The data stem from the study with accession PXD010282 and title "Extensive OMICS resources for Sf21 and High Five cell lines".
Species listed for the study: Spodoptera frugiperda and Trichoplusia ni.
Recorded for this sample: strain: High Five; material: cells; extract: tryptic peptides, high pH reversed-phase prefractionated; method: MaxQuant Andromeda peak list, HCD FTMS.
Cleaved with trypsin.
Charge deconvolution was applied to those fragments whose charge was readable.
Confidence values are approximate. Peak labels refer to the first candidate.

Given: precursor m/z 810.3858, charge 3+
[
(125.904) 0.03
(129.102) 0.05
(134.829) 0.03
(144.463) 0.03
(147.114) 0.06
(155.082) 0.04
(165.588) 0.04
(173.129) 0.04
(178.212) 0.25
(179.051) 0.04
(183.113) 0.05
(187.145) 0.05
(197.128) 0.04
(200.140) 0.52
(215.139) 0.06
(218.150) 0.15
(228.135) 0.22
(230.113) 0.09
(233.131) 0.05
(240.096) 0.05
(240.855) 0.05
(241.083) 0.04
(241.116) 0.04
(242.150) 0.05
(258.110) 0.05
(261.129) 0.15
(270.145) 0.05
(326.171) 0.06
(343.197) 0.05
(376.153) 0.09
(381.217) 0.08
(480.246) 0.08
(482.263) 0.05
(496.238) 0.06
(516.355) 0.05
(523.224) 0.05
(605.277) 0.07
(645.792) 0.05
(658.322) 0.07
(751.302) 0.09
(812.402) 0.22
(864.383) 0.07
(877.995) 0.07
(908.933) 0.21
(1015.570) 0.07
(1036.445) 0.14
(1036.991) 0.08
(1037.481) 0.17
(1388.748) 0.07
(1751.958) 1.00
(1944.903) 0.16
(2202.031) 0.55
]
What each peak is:
y1 +K: 147.114
y2 +A: 218.150
y5 +EEE: 605.277
y15^2: 908.933
y16 +Q: 1944.903
y17^2 +Q: 1036.991
y18 +E: 2202.031
b2 +NI: 228.135
y1-H2O: 129.102
y3-NH3^2: 165.588
b9-NH3: 1037.481
a2: 200.140
Top candidate: NIEQQLEQARDQLEEEEEAK
Match confidence: high, 90%
Mods: none
Molecular formula: C99H161N29O42
Calculated mass: 2428.1354 Da
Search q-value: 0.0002
Precursor neutral mass: 2428.136 Da